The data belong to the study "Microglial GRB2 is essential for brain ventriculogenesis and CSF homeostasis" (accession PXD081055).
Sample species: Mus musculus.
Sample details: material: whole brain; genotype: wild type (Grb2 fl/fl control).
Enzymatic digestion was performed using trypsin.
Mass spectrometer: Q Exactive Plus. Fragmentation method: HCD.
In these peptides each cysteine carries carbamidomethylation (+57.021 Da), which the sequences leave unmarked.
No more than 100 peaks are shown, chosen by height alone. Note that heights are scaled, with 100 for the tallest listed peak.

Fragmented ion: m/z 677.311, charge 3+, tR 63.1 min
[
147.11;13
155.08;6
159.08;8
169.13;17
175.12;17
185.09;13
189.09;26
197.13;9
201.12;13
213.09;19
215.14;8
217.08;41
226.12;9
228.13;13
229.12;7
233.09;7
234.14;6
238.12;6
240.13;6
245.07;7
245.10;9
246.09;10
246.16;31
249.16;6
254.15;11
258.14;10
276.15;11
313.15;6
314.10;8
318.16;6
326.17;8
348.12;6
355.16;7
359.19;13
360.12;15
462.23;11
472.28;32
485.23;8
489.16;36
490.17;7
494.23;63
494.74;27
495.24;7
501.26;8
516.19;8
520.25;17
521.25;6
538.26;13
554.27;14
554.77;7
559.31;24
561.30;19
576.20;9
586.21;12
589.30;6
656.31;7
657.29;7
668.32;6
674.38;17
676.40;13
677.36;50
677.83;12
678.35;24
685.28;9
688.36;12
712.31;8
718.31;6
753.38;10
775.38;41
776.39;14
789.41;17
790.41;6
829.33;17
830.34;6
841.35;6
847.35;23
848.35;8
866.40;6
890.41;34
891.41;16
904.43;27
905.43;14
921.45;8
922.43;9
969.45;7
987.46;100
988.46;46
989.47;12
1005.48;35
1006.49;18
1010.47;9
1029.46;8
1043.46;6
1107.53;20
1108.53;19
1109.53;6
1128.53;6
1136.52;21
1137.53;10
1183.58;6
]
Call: ASLSPM[Oxidation]DEPVPDSESPVEK
ID confidence: 0.99
Elemental formula: C85H136N20O35S
Theoretical neutral mass: 2028.9198 Da
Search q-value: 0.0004
From protein: Microtubule-associated protein 1B (Map1b, P14873)
Residues: 1370-1388
Stretches of unproven order: A1-S2, L3-S4, P5-D7, P9-V10, S13-E14, P16-V17
Interpreted peaks: 987.46 -> y9; 494.23 -> y9(2+); 988.46 -> y9 M+1; 775.38 -> y7; 489.16 -> internal-PM[Oxidation]DE; 890.41 -> y8; 472.28 -> y4; 494.74 -> y9(2+) M+1; 559.31 -> y5; 847.35 -> b8; 829.33 -> b8-H2O; 891.41 -> y8 M+1; 360.12 -> internal-PM[Oxidation]D; 776.39 -> y7 M+1; 147.11 -> y1; 359.19 -> b4; 989.47 -> y9 M+2; 254.15 -> b3-H2O; 276.15 -> y2; 258.14 -> y2-H2O; 685.28 -> internal-PM[Oxidation]DEPV; 848.35 -> b8 M+1; 485.23 -> y9-H2O(2+); 326.17 -> internal-EPV; 159.08 -> b2; 516.19 -> internal-PDSES; 490.17 -> internal-PM[Oxidation]DE M+1; 969.45 -> y9-H2O; 495.24 -> y9(2+) M+2; 1043.46 -> b10; 1183.58 -> y11; 718.31 -> b7